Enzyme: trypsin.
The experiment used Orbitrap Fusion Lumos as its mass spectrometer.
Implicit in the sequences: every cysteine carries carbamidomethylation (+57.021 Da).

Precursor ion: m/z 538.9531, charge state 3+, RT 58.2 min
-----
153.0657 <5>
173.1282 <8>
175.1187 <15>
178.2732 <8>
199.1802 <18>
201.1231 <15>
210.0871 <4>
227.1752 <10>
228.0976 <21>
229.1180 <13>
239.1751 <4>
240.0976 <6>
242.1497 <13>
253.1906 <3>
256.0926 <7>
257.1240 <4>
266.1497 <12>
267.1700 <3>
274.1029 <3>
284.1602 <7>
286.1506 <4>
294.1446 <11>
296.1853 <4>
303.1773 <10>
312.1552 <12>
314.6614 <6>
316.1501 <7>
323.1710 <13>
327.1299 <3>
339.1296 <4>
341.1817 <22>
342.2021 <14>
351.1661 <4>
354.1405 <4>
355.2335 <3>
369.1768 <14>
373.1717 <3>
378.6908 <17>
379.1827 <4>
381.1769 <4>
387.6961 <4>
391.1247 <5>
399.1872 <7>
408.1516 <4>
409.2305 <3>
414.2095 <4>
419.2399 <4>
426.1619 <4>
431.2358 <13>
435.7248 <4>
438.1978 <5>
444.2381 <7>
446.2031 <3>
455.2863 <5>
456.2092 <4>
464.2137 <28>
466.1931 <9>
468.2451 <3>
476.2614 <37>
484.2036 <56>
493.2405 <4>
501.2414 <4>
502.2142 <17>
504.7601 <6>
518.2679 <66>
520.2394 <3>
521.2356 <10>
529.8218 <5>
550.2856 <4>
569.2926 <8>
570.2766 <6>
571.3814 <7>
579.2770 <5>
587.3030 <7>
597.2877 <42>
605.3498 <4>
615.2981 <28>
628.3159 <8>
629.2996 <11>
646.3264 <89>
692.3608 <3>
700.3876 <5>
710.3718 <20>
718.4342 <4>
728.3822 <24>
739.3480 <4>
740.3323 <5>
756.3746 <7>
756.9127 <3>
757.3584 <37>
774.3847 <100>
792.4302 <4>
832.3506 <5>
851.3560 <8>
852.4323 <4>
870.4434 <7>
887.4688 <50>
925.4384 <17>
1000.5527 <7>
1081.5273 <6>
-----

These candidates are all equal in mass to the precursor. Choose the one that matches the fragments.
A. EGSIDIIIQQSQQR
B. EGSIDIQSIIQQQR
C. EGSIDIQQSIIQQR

It's A: EGSIDIIIQQSQQR. How many b and y ions match? 14 for A, 7 for B and 7 for C.

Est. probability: 99%
Annotated peaks: y1 at 175.1187, y2 at 303.1773, y3 at 431.2358, y4 at 518.2679, y5 at 646.3264, y6 at 774.3847, y6++ at 387.6961, y7 at 887.4688, y7++ at 444.2381, y8 at 1000.5527, b3 at 274.1029, b5 at 502.2142, b6 at 615.2981, b7 at 728.3822, y2-NH3 at 286.1506, y3-NH3 at 414.2095, y4-NH3 at 501.2414, y5-H2O at 628.3159, y5-NH3 at 629.2996, y5-H2O++ at 314.6614, y6-H2O at 756.3746, y6-NH3 at 757.3584, y6-H2O++ at 378.6908, y6-NH3++ at 379.1827, y7-NH3 at 870.4434, y7-NH3++ at 435.7248, b3-H2O at 256.0926, b4-H2O at 369.1768, b5-H2O at 484.2036, b6-H2O at 597.2877, b7-H2O at 710.3718, a6 at 587.3030, a7 at 700.3876, int(SI-CO) at 173.1282, int(II-CO) at 199.1802, int(SI) at 201.1231, int(II) at 227.1752, int(ID) at 229.1180, int(IQ) at 242.1497, int(QQ) at 257.1240, int(SID) at 316.1501, int(IDI) at 342.2021, int(IIQ) at 355.2335, int(GSID) at 373.1717, int(IDII) at 455.2863